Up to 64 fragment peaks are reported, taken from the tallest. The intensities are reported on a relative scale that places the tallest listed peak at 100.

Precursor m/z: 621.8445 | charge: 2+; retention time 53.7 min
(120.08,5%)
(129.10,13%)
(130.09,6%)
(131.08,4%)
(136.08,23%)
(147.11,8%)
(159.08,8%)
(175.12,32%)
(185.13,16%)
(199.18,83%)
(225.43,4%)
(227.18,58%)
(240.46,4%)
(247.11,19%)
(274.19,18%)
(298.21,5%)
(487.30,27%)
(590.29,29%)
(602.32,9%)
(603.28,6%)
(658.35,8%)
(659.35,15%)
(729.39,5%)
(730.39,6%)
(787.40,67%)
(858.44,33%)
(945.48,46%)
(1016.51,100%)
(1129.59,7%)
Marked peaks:
internal AS-CO	131.08
internal AS	159.08
y1	175.12
internal LA	185.13
a2	199.18
b2	227.18
y2	274.19
b3	298.21
y4	487.30
y5	602.32
y6	730.39
y7	787.40
y8	858.44
y9	945.48
y10	1016.51
y11	1129.59
Proposed sequence: LLASAGQDNVVR (very strong)
PTMs: none
Formula: C52H91N17O18
Monoisotopic mass: 1241.6728 Da
Share of listed intensity explained: 78%
Cleavages seen: 10 of 11
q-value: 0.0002
Source protein: WD repeat-containing protein 44 (WDR44, Q5JSH3)
Protein positions: 525-536
Protein's organism: Homo sapiens

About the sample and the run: Species: Homo sapiens. Protease: trypsin. Instrument used: Q Exactive. Fragmentation used: HCD.